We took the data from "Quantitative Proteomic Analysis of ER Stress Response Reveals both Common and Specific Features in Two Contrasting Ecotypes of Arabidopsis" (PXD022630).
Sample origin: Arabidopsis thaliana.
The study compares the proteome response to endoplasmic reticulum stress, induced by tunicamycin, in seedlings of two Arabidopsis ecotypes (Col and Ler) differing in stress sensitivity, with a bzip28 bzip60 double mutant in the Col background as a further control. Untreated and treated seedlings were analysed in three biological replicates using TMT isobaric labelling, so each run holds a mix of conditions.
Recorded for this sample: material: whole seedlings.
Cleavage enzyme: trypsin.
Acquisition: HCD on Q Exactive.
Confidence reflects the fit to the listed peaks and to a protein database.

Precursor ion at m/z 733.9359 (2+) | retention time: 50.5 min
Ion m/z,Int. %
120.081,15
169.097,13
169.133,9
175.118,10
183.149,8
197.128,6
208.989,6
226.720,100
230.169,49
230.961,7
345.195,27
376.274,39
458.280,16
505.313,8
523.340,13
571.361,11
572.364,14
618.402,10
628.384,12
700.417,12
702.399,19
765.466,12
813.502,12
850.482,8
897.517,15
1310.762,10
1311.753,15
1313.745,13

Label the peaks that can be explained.
120.081 is F immonium | 230.169 is intact tag | 345.195 is b1 | 376.274 is y1 | 458.280 is b2 | 505.313 is y2 | 571.361 is b3 | 618.402 is y3 | 702.399 is b4 | 765.466 is y4

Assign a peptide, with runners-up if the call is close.
(tmt)-DLLMFLEK(tmt)
Estimated confidence: 0.99

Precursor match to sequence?
Referenced to the computed m/z of 733.9383, the error is -3.3 ppm.

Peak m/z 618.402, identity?
The peak at m/z 618.402 is assigned to y3, which represents the last 3 residues (LEK), charge 1+.